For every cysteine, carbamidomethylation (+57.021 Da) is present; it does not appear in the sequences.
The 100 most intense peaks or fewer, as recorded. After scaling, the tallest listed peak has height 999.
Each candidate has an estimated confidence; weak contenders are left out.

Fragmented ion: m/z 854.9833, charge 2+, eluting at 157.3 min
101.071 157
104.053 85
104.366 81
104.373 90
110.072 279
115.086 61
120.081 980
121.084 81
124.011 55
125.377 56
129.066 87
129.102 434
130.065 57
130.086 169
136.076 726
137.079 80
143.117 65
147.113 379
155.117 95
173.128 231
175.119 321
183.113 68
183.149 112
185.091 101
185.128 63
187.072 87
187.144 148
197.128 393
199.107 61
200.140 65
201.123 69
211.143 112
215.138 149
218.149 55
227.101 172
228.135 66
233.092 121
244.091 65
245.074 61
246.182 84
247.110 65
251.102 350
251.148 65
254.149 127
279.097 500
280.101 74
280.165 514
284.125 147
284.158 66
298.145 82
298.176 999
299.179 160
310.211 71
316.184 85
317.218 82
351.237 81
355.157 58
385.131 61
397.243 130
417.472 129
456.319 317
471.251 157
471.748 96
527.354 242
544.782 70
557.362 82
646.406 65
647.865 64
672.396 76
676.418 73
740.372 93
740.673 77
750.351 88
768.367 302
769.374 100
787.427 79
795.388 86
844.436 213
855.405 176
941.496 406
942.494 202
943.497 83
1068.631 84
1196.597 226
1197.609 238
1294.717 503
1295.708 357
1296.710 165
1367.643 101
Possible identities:
- ITTVPEGFTVHPLVAK | 0.99
Chemical formula: C80H129N19O22 | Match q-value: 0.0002 | From protein: oxoglutarate dehydrogenase (succinyl-transferring) (sucA, A0ABR4RIU2) | Protein positions: 571-586 | Species: Bordetella bronchiseptica | Neutral mass: 1707.952 Da | Residues whose order the peaks leave open: I1-T2, P5-E6, G7-H11, P12-L13
Ions assigned:
110.072 → immonium H
120.081 → immonium F
121.084 → immonium F M+1
129.102 → y1-H2O
130.086 → y1-NH3
147.113 → y1
187.144 → a2
197.128 → b2-H2O
200.140 → y2-H2O
201.123 → y2-NH3
215.138 → b2
218.149 → y2
284.125 → int. PEG
298.176 → b3-H2O
299.179 → b3-H2O M+1
310.211 → int. PLV
316.184 → b3
317.218 → y3
397.243 → b4-H2O
527.354 → y5
647.865 → y12++
1068.631 → y10
1294.717 → y12

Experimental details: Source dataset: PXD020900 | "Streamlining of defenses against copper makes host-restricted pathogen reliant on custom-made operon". Sample organism: Bordetella bronchiseptica. Conditions of this sample: material: cells; medium: Stainer-Scholte medium. Peptides were generated by digestion with trypsin. The mass spectrometer used for acquisition was Q Exactive.